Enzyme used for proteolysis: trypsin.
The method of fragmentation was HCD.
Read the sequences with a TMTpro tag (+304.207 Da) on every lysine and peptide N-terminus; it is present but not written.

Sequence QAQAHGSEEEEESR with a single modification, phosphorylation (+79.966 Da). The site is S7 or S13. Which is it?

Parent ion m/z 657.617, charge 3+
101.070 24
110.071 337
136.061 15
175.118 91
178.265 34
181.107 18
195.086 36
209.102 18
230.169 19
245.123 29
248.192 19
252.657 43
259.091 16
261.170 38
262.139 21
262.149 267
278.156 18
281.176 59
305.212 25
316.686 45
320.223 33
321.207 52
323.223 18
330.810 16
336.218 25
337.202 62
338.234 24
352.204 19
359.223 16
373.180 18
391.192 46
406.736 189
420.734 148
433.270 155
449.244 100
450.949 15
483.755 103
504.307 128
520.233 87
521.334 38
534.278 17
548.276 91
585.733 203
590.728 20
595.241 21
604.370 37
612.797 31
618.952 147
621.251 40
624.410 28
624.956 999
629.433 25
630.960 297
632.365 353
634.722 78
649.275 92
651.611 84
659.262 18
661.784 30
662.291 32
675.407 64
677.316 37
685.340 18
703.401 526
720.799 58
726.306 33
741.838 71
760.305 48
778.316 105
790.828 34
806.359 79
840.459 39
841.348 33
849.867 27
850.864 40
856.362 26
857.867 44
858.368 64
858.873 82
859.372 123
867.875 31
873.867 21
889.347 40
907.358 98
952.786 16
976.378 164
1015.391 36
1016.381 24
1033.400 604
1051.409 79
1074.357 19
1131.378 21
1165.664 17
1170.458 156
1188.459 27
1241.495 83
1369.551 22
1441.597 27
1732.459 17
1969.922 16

The location is S7: QAQAHGS(ph)EEEEESR. Take y_2 at 262.149, y_6 at 778.316 and y_7 at 907.358: this evidence fits S7 and not S13.

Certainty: almost certain, 99%
Fragment matches: 175.118 = y_1; 262.149 = y_2; 391.192 = y_3; 520.233 = y_4; 649.275 = y_5; 778.316 = y_6; 907.358 = y_7; 1074.357 = y_8; 1131.378 = y_9; 634.722 = y_10^2; 433.270 = b_1; 504.307 = b_2; 632.365 = b_3; 703.401 = b_4; 840.459 = b_5; 420.734 = b_5^2; 449.244 = b_6^2; 661.784 = b_9^2; 726.306 = b_10^2; 790.828 = b_11^2; 245.123 = y_2-17; 373.180 = y_3-18; 760.305 = y_6-18; 889.347 = y_7-18; 976.378 = y_8-98; 1033.400 = y_9-98; 1170.458 = y_10-98; 585.733 = y_10-98^2; 1241.495 = y_11-98; 621.251 = y_11-98^2; 1369.551 = y_12-98; 720.799 = y_13-98^2; 483.755 = b_7-98^2; 548.276 = b_8-98^2; 612.797 = b_9-98^2; 677.316 = b_10-98^2; 741.838 = b_11-98^2; 806.359 = b_12-98^2; 849.867 = b_13-98^2; 604.370 = a_3; 675.407 = a_4; 624.956 = prec-98^3; 651.611 = prec-18^3; 181.107 = int AH-28; 195.086 = int HG; 209.102 = int AH; 259.091 = int EE; 101.070 = imm(Q); 110.071 = imm(H); 305.212 = tag ion; 662.291 = b_9^2 isotope